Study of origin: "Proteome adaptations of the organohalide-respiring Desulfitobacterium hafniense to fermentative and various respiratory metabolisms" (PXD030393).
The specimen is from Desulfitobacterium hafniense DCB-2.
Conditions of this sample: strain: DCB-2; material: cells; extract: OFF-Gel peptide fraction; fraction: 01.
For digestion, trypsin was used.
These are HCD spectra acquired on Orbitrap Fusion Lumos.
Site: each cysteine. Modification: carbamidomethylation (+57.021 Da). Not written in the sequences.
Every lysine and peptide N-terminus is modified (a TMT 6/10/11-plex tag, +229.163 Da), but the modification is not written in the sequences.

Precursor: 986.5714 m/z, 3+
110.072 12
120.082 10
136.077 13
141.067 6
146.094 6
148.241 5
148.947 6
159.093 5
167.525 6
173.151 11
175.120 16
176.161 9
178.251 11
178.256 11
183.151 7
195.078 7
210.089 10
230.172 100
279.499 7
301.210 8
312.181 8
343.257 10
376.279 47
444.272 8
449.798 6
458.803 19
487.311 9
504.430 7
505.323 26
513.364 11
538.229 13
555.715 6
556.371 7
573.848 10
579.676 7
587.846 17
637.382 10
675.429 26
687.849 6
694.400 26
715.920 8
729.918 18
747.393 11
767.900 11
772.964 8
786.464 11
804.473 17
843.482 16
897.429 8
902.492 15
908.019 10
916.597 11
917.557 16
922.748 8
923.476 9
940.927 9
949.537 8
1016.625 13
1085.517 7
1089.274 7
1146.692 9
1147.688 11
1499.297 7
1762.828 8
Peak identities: tag ion (230.17), y1 (376.28), b4-H2O++ (449.80), b4++ (458.80), y2-H2O (487.31), y2 (505.32), b6++ (587.85), b7++ (637.38), y4 (675.43), b8++ (694.40), b9++ (729.92), b10++ (786.46), y5 (804.47), b11++ (843.48), b4 (916.60), y6 (917.56), y7 (1016.63)
Leading candidate: TLKDEEVNALNQQVLEGIEK
Estimated probability: 99%
PTMs: only the fixed ones
Molecular formula: C121[13C]12H224N29[15N]3O42
Calculated monoisotopic mass: 2956.6690 Da
Error: +7.9 ppm
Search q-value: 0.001
From protein: Phenylalanine--tRNA ligase beta subunit (pheT, B8G0L9)
Organism: Desulfitobacterium hafniense
Neutral mass: 2956.692 Da